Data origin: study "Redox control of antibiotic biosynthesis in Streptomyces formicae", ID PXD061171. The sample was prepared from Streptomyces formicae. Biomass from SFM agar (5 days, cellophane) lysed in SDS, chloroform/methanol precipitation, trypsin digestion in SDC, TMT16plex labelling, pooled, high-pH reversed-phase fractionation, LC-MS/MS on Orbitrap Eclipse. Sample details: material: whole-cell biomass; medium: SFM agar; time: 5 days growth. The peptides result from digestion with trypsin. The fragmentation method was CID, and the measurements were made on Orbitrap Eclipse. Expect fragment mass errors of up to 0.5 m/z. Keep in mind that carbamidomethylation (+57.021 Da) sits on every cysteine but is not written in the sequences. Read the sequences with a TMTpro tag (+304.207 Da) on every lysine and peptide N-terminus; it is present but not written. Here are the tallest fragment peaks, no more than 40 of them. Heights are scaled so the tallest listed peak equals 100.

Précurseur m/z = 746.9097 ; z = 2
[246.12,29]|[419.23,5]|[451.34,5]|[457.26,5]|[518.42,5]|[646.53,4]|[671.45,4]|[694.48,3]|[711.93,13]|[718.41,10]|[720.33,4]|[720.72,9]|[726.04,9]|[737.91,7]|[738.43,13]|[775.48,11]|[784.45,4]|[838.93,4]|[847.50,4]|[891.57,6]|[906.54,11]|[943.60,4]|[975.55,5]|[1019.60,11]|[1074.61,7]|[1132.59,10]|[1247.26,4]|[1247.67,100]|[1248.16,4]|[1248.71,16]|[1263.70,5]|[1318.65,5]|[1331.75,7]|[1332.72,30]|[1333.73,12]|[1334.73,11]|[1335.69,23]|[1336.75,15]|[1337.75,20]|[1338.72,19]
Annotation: 246.12 y2, 419.23 b1, 457.26 y4-NH3, 518.42 b2, 646.53 b3, 718.41 y6, 737.91 p-H2O^2+, 775.48 b4, 847.50 y7, 906.54 b5, 975.55 y8, 1019.60 b6, 1074.61 y9, 1132.59 b7, 1247.67 b8, 1318.65 b9
Assignment: NVQEMLIDAR
Confidence: 99%
Modified residues: only the fixed ones; Monoisotopic mass: 1491.8040 Da; Bonds covered: 9 of 9; Source protein: Polyphosphate kinase (ppk, A0A291QBH5); Species: Streptomyces formicae; Order taken from the database: none